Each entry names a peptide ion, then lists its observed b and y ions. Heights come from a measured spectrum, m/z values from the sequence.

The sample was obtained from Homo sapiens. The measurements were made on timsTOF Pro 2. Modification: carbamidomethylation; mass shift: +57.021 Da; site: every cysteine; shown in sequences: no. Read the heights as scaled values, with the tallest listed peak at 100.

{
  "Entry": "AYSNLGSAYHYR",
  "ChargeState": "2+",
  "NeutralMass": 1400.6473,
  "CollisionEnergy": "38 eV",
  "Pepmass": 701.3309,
  "ms2": [[322.140, 67, "b3+"], [338.182, 100, "y2+"], [475.241, 73, "y3+"], [549.267, 73, "b5+"], [638.305, 43, "y4+"], [693.320, 51, "b7+"], [709.342, 73, "y5+"], [796.374, 62, "y6+"], [853.395, 96, "y7+"], [966.479, 71, "y8+"], [1080.522, 43, "y9+"], [1167.554, 29, "y10+"]]
}

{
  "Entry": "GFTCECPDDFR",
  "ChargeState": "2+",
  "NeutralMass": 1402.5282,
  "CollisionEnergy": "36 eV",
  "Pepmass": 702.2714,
  "ms2": [[322.187, 37, "y2+"], [437.214, 22, "y3+"], [466.175, 15, "b4+"], [595.218, 19, "b5+"], [649.294, 100, "y5+"], [755.249, 28, "b6+"], [809.325, 18, "y6+"], [938.367, 43, "y7+"], [1082.355, 11, "b9+"], [1098.398, 23, "y8+"], [1199.446, 16, "y9+"]]
}

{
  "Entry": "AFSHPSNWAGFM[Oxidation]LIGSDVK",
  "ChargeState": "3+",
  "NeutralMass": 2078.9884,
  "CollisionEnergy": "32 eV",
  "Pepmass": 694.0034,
  "ms2": [[246.181, 60, "y2+"], [443.204, 52, "b4+"], [448.240, 53, "y4+"], [464.209, 73, "b8++"], [505.262, 100, "y5+"], [513.270, 75, "y9++"], [541.781, 73, "y10++"], [601.773, 57, "b11++"], [618.346, 83, "y6+"], [627.289, 39, "b6+"], [675.290, 97, "b12++"], [731.430, 63, "y7+"], [731.832, 62, "b13++"], [741.331, 66, "b7+"], [788.374, 57, "b14++"], [878.465, 35, "y8+"], [927.411, 41, "b8+"], [1055.469, 38, "b10+"], [1082.555, 54, "y10+"], [1202.538, 63, "b11+"]]
}

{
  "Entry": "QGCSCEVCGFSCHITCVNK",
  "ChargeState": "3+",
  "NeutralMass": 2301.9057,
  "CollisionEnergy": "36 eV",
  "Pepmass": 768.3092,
  "ms2": [[346.118, 46, "b3+"], [360.224, 100, "y3+"], [433.150, 52, "b4+"], [520.255, 49, "y4+"], [559.758, 97, "y9++"], [621.302, 77, "y5+"], [661.803, 65, "y11++"], [741.818, 59, "y12++"], [791.352, 72, "y13++"], [841.813, 61, "b14++"], [855.873, 88, "y14++"], [935.889, 59, "y15++"], [979.405, 56, "y16++"], [1031.476, 46, "y8+"], [1059.420, 53, "y17++"], [1118.508, 31, "y9+"], [1185.412, 45, "b10+"], [1322.598, 24, "y11+"]]
}

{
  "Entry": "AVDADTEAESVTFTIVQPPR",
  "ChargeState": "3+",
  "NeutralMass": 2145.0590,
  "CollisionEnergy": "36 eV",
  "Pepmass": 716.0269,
  "ms2": [[369.224, 89, "y3+"], [596.352, 100, "y5+"], [702.294, 54, "b7+"], [709.436, 75, "y6+"], [810.483, 28, "y7+"]]
}

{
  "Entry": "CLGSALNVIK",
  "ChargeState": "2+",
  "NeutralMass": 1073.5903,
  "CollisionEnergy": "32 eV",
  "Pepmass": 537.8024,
  "ms2": [[260.197, 43, "y2+"], [274.122, 20, "b2+"], [331.143, 32, "b3+"], [359.265, 45, "y3+"], [473.308, 32, "y4+"], [489.213, 26, "b5+"], [586.392, 47, "y5+"], [602.297, 27, "b6+"], [657.429, 13, "y6+"], [716.340, 25, "b7+"], [744.461, 25, "y7+"], [801.483, 100, "y8+"], [815.408, 16, "b8+"], [914.567, 19, "y9+"]]
}

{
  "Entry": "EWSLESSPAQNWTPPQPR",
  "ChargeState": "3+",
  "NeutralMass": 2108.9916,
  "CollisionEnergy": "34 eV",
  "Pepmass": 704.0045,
  "ms2": [[249.145, 41, "y4++"], [316.129, 31, "b2+"], [497.283, 33, "y4+"], [498.257, 46, "y8++"], [594.336, 100, "y5+"], [645.288, 21, "b5+"], [646.331, 36, "y11++"], [689.847, 35, "y12++"], [695.383, 45, "y6+"], [733.363, 48, "y13++"], [819.352, 32, "b7+"], [881.463, 41, "y7+"], [987.442, 24, "b9+"], [995.506, 25, "y8+"], [1115.500, 22, "b10+"], [1291.654, 34, "y11+"]]
}

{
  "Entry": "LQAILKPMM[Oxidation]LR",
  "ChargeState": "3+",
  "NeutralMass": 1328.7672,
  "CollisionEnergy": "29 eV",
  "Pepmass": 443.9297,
  "ms2": [[242.150, 50, "b2+"], [313.187, 46, "b3+"], [544.820, 85, "y9++"], [566.279, 70, "y4+"], [663.332, 100, "y5+"], [791.427, 36, "y6+"]]
}

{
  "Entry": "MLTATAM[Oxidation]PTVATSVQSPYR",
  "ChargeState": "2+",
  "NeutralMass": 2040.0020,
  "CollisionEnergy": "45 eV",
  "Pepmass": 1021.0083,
  "ms2": [[346.180, 76, "b3+"], [417.217, 93, "b4+"], [435.235, 73, "y3+"], [518.264, 91, "b5+"], [522.267, 71, "y4+"], [589.301, 97, "b6+"], [650.326, 51, "y5+"], [736.337, 67, "b7+"], [836.426, 8, "y7+"], [934.437, 60, "b9+"], [937.474, 100, "y8+"], [1008.511, 92, "y9+"], [1033.506, 53, "b10+"], [1104.543, 67, "b11+"], [1107.579, 69, "y10+"], [1305.680, 78, "y12+"], [1452.715, 80, "y13+"], [1519.750, 80, "b15+"], [1523.752, 77, "y14+"], [1624.800, 75, "y15+"]]
}

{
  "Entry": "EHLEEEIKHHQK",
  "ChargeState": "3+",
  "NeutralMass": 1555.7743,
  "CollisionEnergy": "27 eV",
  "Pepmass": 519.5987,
  "ms2": [[380.193, 100, "b3+"], [412.230, 80, "y3+"], [549.289, 19, "y4+"], [705.842, 58, "b11++"], [767.321, 45, "b6+"]]
}